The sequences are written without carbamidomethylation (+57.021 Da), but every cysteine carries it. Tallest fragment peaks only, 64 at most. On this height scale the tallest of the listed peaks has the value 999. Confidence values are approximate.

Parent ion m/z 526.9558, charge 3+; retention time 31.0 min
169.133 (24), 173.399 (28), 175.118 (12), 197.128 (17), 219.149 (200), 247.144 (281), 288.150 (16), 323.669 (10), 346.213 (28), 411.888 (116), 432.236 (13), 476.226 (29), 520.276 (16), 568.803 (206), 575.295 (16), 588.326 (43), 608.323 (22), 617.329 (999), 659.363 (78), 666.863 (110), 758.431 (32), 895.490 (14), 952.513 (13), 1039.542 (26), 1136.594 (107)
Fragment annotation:
mz,ion
617.329,y12^2
247.144,b2
568.803,y11^2
219.149,a2
411.888,y12^3
666.863,y13^2
1136.594,y11
659.363,y6
588.326,y5
758.431,y7
476.226,int(PPSGH)
346.213,b3
1039.542,y10
169.133,int(VP-28)
608.323,y12-18^2
197.128,int(VP)
520.276,y10^2
575.295,int(PPSGHV)
895.490,y8
432.236,y3
952.513,y9
175.118,y1
Best match: VFVPPSGHVAGVWAR
Chance of being right: 99%
Alternatives: none close
Calculated monoisotopic mass: 1577.8467 Da; Share of listed intensity explained: 98%; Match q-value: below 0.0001; Protein match: Phage tail sheath protein (FEAC_28460, A0A0D8FR14); Neutral mass: 1577.846 Da

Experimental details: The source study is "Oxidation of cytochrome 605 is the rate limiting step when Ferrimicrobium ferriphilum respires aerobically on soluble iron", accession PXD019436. The specimen is from Ferrimicrobium acidiphilum DSM 19497. Sample conditions: run type: fraction series; strain: DSM 19497; material: cells; fraction: basic reverse phase fraction 05. For digestion, trypsin was used. Fragment spectra were generated by HCD and measured on Orbitrap Fusion.